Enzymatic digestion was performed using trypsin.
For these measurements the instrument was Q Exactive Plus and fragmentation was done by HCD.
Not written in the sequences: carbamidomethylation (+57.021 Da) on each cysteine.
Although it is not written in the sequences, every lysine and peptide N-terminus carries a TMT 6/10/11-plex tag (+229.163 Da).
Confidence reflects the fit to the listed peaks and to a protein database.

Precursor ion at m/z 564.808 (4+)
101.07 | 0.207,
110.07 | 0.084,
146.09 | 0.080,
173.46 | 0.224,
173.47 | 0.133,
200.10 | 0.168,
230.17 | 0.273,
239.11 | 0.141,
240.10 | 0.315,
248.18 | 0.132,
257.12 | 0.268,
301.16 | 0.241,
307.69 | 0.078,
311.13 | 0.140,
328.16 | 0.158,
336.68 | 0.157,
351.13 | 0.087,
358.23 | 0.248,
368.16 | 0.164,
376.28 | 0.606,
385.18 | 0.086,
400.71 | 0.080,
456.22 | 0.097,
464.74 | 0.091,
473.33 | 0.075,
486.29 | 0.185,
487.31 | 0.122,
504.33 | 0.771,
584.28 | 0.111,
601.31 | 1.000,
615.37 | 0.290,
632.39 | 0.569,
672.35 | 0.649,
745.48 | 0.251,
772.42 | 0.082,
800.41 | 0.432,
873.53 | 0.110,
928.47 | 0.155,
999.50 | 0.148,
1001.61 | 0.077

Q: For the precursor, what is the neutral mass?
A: From (m/z − 1.00728) × 4 we get 2255.203 Da.

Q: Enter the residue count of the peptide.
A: It contains 15 residues.

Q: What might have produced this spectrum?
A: QQDAQQAQQQQLQQK
Chance of being right: 99%

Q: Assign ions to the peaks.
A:
601.31,b3
504.33,y2
672.35,b4
376.28,y1
632.39,y3
800.41,b5
615.37,y3-NH3
230.17,intact tag
257.12,internal-QQ
745.48,y4
358.23,b1
101.07,immonium Q
486.29,b2
200.10,internal-AQ
328.16,internal-AQQ
928.47,b6
999.50,b7
487.31,y2-NH3
584.28,b3-NH3
873.53,y5
456.22,internal-QQAQ
385.18,internal-QQQ
772.42,a5

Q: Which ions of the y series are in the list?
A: y1, y2, y3, y4 and y5.